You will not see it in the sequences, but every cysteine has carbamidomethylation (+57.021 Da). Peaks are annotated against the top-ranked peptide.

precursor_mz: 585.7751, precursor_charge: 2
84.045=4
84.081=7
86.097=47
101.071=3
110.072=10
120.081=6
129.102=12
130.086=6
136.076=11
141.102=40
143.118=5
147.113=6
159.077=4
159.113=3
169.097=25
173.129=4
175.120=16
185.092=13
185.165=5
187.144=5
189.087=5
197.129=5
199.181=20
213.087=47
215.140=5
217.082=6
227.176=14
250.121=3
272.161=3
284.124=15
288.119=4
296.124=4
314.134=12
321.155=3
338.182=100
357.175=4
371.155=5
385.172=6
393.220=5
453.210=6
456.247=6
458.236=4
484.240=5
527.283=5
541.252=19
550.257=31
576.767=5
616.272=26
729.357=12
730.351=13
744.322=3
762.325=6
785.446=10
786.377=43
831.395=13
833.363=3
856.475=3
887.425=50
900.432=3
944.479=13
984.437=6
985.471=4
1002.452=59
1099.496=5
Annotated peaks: 175.120: y1 | 338.182: y2 | 453.210: y3 | 616.272: y4 | 729.357: y5 | 786.377: y6 | 887.425: y7 | 1002.452: y8 | 1099.496: y9 | 550.257: y9++ | 169.097: b2 | 284.124: b3 | 385.172: b4 | 833.363: b8 | 321.155: y2-NH3 | 984.437: y8-H2O | 541.252: y9-H2O++ | 141.102: a2 | 357.175: a4 | 576.767: p-H2O++ | 159.077: internal TG | 185.092: internal PD-CO | 189.087: internal DT-CO | 213.087: internal PD | 217.082: internal DT | 272.161: internal TGL | 296.124: internal PDT-H2O | 314.134: internal PDT | 371.155: internal PDTG | 484.240: internal PDTGL | 86.097: imm L/I | 136.076: imm Y
Best hit: APDTGLYDYR - firm
Modifications: none | Elemental formula: C52H75N13O18 | Precursor mass error: +0.3 ppm | Bonds covered: 9 of 9 | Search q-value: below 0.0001 | Order not fixed by the main ion series: none

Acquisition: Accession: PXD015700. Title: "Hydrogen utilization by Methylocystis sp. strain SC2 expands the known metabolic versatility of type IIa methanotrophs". The analysed material came from Methylocystis hydrogenophila. Sample conditions: strain: SC2; material: cells. Proteolysis was carried out with trypsin. Run on Q Exactive.